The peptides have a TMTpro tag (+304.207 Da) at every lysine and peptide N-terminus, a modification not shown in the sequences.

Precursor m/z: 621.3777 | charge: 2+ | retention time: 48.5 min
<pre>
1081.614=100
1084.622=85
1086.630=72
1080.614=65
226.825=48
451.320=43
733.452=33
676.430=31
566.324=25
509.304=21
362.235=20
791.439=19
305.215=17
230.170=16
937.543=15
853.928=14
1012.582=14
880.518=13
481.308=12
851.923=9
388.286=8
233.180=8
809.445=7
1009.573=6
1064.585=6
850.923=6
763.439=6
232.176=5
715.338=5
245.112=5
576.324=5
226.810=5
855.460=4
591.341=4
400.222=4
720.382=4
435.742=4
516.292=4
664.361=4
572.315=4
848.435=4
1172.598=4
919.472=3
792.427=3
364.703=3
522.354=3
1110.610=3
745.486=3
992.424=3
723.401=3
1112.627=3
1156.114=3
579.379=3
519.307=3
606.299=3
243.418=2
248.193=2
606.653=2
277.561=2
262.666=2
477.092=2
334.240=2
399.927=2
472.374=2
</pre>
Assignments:
m/z 451.320: y1
m/z 676.430: y4
m/z 733.452: y5
m/z 880.518: y6
m/z 362.235: b1
m/z 509.304: b2
m/z 566.324: b3
m/z 791.439: b6
m/z 334.240: a1
m/z 481.308: a2
m/z 763.439: a6
m/z 305.215: tag ion
Peptide: GFGS(-18.01)VGK (0.85); alternatively something else (0.15)
PTMs: dehydration on S4; Precursor mass error: -1.3 ppm; Explained intensity: 29%; Cleavages seen: 4 of 6; Species: Bdellovibrio bacteriovorus; Residues whose order the peaks leave open: S4-G6

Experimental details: For digestion, trypsin was used. Source instrument: Orbitrap Fusion Lumos.